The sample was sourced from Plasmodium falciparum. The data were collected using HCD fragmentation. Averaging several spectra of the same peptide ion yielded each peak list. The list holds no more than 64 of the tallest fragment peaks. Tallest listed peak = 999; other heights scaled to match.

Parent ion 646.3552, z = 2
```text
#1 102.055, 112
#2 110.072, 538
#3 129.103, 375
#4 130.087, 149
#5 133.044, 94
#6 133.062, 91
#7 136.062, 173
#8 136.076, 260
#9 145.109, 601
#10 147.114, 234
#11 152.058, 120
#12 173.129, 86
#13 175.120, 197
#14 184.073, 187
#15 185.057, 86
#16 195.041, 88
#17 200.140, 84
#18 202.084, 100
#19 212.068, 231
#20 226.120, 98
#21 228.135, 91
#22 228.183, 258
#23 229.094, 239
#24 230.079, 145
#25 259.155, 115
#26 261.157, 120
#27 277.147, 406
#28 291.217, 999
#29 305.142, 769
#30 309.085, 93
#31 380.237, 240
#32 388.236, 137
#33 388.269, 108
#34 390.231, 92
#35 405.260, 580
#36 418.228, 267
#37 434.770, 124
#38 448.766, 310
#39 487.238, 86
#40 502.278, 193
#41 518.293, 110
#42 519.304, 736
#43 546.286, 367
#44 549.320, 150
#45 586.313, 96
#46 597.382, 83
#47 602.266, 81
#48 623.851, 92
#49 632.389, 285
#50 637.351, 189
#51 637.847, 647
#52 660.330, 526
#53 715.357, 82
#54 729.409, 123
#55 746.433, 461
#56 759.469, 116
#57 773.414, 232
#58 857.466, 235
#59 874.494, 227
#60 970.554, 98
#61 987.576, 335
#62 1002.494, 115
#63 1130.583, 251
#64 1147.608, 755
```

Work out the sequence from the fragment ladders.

Precursor m/z = 646.3552, charge = 2+, neutral mass = 1290.696 Da.

y series (read from the C-terminus; start 19.018, water plus a proton):
y1 291.217: +272.199 = K(+144.10)
y2 405.260: +114.043 = N
y3 519.304: +114.044 = N
y4 632.389: +113.085 = L/I
y5 746.433: +114.044 = N
y6 874.494: +128.061 = Q
y7 987.576: +113.082 = L/I
Gap from the last y ion to MH+: 304.13 = possibly C + G, after taking off the terminal +144.10

Start at 1.007 (a proton) and follow the b series from the N-terminus:
b? 305.142: +304.135 = possibly C + G, after taking off the terminal +144.10
b? 418.228: +113.086 = L/I
b? 546.286: +128.058 = Q
b? 660.330: +114.044 = N
b? 773.414: +113.084 = L/I
MH+ - H2O - last b ion: 500.28 = a stretch that the mass alone does not identify

Reading, N- to C-terminus: [gap 304.135]LQNLNNK[iTRAQ4plex] (unresolved stretches are given as masses). I and L are not distinguished.

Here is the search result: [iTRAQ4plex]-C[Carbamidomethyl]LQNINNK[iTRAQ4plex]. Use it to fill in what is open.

[iTRAQ4plex]-C[Carbamidomethyl] weighs 304.133, for the gap of 304.135.
Its calculated mass is 1290.696 Da, and the precursor gives 1290.696.

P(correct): 0.99
Identified fragments:
- 291.217: y_1
- 405.260: y_2
- 519.304: y_3
- 632.389: y_4
- 746.433: y_5
- 874.494: y_6
- 987.576: y_7
- 305.142: b_1
- 418.228: b_2
- 546.286: b_3
- 660.330: b_4
- 773.414: b_5
- 388.236: y_2-NH3
- 502.278: y_3-NH3
- 729.409: y_5-NH3
- 857.466: y_6-NH3
- 970.554: y_7-NH3
- 277.147: a_1
- 390.231: a_2
- 518.293: a_3
- 637.351: prec-H2O²⁺
- 637.847: prec-NH3²⁺
- 200.140: int. NI-CO
- 228.135: int. NI
- 229.094: int. NN
- 133.044: immonium C(cam)
- 145.109: whole tag